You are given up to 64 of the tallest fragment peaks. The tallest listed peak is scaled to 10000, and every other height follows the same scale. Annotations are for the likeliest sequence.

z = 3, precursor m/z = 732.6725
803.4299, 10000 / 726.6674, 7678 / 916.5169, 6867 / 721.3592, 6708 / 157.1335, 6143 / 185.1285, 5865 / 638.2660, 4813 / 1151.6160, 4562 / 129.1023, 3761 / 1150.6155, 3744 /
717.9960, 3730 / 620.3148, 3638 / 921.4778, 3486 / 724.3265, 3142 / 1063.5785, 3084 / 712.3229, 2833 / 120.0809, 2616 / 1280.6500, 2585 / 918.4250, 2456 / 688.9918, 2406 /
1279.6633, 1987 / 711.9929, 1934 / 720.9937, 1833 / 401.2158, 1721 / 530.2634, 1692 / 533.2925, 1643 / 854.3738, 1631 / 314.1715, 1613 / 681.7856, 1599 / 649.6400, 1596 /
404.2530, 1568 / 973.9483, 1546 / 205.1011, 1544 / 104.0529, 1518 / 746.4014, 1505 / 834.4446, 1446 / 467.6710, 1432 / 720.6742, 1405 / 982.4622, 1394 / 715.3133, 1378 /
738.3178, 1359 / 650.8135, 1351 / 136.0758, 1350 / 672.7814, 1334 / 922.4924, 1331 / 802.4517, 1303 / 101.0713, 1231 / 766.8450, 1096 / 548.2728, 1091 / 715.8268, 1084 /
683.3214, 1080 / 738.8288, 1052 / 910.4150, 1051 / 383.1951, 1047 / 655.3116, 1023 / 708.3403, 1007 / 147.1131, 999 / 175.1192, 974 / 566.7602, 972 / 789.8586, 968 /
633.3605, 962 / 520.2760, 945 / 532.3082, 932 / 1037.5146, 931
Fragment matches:
  726.6674 parent-H2O+++
  721.3592 y7
  638.2660 b10++
  620.3148 y6
  921.4778 y9
  120.0809 immonium F
  918.4250 y16++
  688.9918 y18+++
  854.3738 y15++
  681.7856 b11++
  973.9483 b17-H2O++
  205.1011 a2
  104.0529 immonium M
  834.4446 y8
  467.6710 b7++
  982.4622 y17++
  738.3178 b12++
  136.0758 immonium Y
  672.7814 b11-H2O++
  101.0713 immonium Q
  655.3116 y17+++
  708.3403 y13++
  175.1192 y1
  789.8586 y14++
Candidates:
1. MTQKEYDLLDSITGSFPGR with a calcium ion in place of two protons (+37.947 Da); the site is not settled (90%)
Protein: Polysulphide reductase NrfD (Celly_1858, F0RCI4)
Protein positions: 544-562
Taxon: Cellulophaga lytica

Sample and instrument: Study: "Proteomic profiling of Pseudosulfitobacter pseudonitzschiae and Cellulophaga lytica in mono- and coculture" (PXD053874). The study covers Cellulophaga lytica and Pseudosulfitobacter pseudonitzschiae. The sample: material: cells from agar colonies; medium: RMAR agar (1.2% agar). The protein sample was treated with trypsin for digestion. Fragmentation was carried out by HCD, with Orbitrap Exploris 480 as the instrument.